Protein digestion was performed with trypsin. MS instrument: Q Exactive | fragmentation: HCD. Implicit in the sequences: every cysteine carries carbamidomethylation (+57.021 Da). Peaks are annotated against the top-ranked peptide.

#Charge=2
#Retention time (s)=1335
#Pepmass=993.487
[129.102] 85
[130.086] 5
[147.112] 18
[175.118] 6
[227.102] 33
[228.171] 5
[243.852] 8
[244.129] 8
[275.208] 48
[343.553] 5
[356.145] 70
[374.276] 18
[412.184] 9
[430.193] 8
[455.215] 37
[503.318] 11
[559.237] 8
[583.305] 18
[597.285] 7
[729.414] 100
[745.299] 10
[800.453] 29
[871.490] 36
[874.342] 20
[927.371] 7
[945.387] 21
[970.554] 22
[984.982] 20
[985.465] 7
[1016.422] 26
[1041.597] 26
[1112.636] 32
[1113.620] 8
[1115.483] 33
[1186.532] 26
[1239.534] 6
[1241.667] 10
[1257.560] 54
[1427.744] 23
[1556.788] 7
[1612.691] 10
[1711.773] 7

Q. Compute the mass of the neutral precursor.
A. It is 1984.959 Da, since (m/z − 1.00728) × 2 gives that value.

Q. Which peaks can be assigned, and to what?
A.
- 729.414: y6
- 129.102: y1-H2O
- 356.145: internal-PEE
- 1257.560: b13
- 275.208: y2
- 455.215: internal-PEEV
- 871.490: y8
- 227.102: b2-NH3
- 1115.483: b11
- 1112.636: y11
- 800.453: y7
- 1041.597: y10
- 1186.532: b12
- 1016.422: b10
- 1427.744: y14
- 970.554: y9
- 945.387: b9
- 984.982: precursor-NH3++
- 874.342: b8
- 583.305: internal-PEEVK
- 147.112: y1
- 374.276: y3
- 503.318: y4
- 1612.691: b16
- 745.299: b7
- 1241.667: y12
- 412.184: b4-H2O
- 559.237: b5
- 244.129: b2
- 430.193: b4
- 1556.788: y15
- 1711.773: b17
- 927.371: b9-H2O
- 1239.534: b13-H2O
- 228.171: internal-VK
- 130.086: y1-NH3

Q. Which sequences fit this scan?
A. KDGEEGEEAAVAAPEEVKK (high, 99%)

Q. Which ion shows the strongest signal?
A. m/z 729.414 is labelled y6, which refers to the last 6 residues (PEEVKK), charge 1+.

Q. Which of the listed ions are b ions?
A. b2, b4, b5, b7, b8, b9, b10, b11, b12, b13, b16 and b17.